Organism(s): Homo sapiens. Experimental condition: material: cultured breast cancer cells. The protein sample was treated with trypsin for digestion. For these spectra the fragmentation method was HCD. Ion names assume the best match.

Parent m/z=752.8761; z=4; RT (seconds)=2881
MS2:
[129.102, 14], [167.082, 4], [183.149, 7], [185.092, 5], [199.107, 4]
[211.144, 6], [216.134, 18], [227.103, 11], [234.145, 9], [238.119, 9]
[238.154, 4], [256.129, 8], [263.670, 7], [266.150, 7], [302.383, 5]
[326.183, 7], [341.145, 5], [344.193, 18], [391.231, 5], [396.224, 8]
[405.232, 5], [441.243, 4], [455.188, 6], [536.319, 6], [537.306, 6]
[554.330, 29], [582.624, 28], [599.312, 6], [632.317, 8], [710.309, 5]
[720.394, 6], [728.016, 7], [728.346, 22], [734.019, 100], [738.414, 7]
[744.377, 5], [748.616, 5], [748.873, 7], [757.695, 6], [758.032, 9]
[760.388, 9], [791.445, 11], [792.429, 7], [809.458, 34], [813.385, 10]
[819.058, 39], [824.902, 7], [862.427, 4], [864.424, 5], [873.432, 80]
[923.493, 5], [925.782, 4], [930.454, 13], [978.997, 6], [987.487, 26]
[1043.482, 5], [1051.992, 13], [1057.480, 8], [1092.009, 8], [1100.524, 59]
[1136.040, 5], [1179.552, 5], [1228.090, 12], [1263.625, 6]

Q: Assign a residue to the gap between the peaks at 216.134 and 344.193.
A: The observed gap, 128.059, agrees with the residue mass of glutamine (Q), 128.059.

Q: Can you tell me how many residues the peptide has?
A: Length: 27 residues.

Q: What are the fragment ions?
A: 129.102: y1-H2O, 167.082: internal-PS-H2O, 183.149: internal-PL-CO, 185.092: internal-PS, 199.107: b2-NH3, 211.144: internal-PL, 216.134: b2, 227.103: internal-PE, 234.145: y2, 238.119: internal-PSA-H2O, 256.129: internal-PSA, 326.183: b3-H2O, 341.145: internal-PEN, 344.193: b3, 396.224: b8-H2O++, 405.232: b8++, 441.243: b4, 455.188: internal-PENN, 536.319: b5-H2O, 537.306: b5-NH3, 554.330: b5, 582.624: y15+++, 632.317: b12++, 720.394: b7-H2O, 734.019: y19+++, 738.414: b7, 748.616: precursor-NH3++++, 748.873: precursor-NH3++++ M+1, 757.695: y20+++, 758.032: y20+++ M+1, 760.388: y13++, 791.445: b8-H2O, 792.429: b8-NH3, 809.458: b8, 819.058: y22+++, 824.902: y14++, 862.427: y7, 864.424: y15-H2O++, 873.432: y15++, 925.782: b25+++, 930.454: y16++, 987.487: y17++, 1043.482: y18-NH3++, 1051.992: y18++, 1092.009: y19-NH3++, 1100.524: y19++, 1136.040: y20++, 1179.552: y21++, 1228.090: y22++, 1263.625: b12

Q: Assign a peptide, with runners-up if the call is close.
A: SKQPLPSAPENNPEEELASKQKNEESK - almost certain